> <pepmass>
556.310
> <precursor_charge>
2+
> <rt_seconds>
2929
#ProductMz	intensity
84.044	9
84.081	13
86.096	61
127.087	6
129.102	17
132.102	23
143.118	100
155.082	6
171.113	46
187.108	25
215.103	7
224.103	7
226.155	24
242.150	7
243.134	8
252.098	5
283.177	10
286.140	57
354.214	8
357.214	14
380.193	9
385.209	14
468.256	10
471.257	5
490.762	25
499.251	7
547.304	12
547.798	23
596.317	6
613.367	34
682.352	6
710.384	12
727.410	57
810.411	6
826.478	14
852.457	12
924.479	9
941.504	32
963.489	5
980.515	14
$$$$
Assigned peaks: 132.102: y1+ | 613.367: y6+ | 727.410: y7+ | 826.478: y8+ | 941.504: y9+ | 471.257: y9++ | 171.113: b2+ | 286.140: b3+ | 385.209: b4+ | 499.251: b5+ | 852.457: b9+ | 980.515: b10+ | 490.762: b10++ | 242.150: y2-H2O+ | 243.134: y2-NH3+ | 710.384: y7-NH3+ | 924.479: y9-NH3+ | 963.489: b10-NH3+ | 143.118: a2+ | 357.214: a4+ | 547.304: p-H2O++ | 547.798: p-NH3++ | 127.087: internal GP-CO | 155.082: internal GP | 187.108: internal DV-CO | 215.103: internal DV | 226.155: internal PK | 283.177: internal GPK | 354.214: internal GPKA | 84.044: Imm-Q-NH3 | 84.081: Imm-K-NH3 | 86.096: Imm-L/I
Suggested sequence: GIDVNGPKAQL - 0.99
Elemental formula: C48H82N14O16; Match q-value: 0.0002; Protein's organism: Homo sapiens

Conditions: The sample was taken from Homo sapiens. Sample details: run type: fraction series; strain: SK-N-MC expressing HLA-A*02:01; material: cells; health: Ewing sarcoma; treatment: interferon gamma; dose: 100 IU/mL; time: 24 h; extract: HLA class I peptides (bb7.2 immunoprecipitation); fraction: 5. The workflow contained no protease digestion step. The peptide ions were fragmented by HCD; the mass spectrometer was Orbitrap Fusion.